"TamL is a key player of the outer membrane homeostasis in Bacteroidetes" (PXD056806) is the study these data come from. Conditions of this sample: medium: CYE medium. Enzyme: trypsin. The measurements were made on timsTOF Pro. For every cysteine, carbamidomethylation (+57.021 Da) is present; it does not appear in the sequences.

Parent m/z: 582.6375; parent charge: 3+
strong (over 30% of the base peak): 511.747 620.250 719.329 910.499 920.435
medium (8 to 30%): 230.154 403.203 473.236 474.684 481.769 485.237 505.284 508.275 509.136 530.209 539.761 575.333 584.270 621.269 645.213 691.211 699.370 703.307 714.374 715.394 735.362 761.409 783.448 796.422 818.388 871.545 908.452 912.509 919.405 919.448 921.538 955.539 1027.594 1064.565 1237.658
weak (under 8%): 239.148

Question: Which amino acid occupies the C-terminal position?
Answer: R (arginine).

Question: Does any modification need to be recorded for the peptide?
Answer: The answer is no.

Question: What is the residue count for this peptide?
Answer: Residues: 16.

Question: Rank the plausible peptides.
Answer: TKNEQLITVVGCGGNR (confidence 99%)

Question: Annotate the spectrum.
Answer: b2 (230.15), y4 (403.20), b4 (473.24), int(NEQL) (485.24), b9-H2O^2 (505.28), b5-NH3 (584.27), y6 (620.25), b6 (714.37), y7 (719.33), y8 (818.39), b8-H2O (910.50), y9 (919.45), b9 (1027.59)

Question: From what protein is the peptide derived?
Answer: UDP-N-acetylmuramoyl-L-alanyl-D-glutamate--2,6-diaminopimelate ligase (murE, A5FIX9), residues 364 to 379.